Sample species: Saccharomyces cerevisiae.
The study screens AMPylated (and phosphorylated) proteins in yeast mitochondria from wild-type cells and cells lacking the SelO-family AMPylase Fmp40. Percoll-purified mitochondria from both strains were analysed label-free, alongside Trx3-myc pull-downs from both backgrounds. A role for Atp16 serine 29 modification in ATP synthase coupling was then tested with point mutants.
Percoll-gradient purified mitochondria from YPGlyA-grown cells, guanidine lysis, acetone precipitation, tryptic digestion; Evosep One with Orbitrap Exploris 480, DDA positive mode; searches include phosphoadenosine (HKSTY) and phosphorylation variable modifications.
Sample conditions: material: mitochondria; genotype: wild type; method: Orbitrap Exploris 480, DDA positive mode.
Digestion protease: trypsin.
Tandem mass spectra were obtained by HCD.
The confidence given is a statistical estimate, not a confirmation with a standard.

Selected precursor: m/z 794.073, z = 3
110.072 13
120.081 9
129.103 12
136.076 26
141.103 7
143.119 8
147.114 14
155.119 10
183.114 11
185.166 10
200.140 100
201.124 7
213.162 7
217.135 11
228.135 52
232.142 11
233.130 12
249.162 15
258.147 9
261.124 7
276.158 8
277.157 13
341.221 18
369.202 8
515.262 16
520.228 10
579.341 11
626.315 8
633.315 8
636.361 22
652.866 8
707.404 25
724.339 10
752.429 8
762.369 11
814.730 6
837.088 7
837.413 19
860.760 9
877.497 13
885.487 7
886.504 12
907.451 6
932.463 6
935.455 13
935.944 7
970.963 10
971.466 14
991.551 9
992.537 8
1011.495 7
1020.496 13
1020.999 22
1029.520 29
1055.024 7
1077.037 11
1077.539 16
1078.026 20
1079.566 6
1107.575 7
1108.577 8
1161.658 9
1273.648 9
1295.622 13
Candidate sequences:
- NIIVATGSEVTPFPGIEIDEEK plus a sodium ion in place of a proton (+21.982 Da), site not determined, probability 90%
Taxon: Saccharomyces cerevisiae | Precursor neutral mass: 2379.197 Da
Fragment ions:
* 147.11 = y1
* 276.16 = y2
* 520.23 = y4
* 633.32 = y5
* 932.46 = y8
* 1029.52 = y9
* 515.26 = y9++
* 1273.65 = y11
* 935.46 = y17++
* 970.96 = y18++
* 1020.50 = y19++
* 1077.04 = y20++
* 228.14 = b2
* 341.22 = b3
* 907.45 = b9
* 1107.58 = b11
* 129.10 = y1-H2O
* 258.15 = y2-H2O
* 1011.50 = y9-H2O
* 200.14 = a2
* 183.11 = internal VT-H2O
* 185.17 = internal IV-CO
* 201.12 = internal VT
* 213.16 = internal IV
* 120.08 = imm(F)
* 971.47 = y18++ iso1
* 1021.00 = y19++ iso1
* 1077.54 = y20++ iso1
* 1108.58 = b11 iso1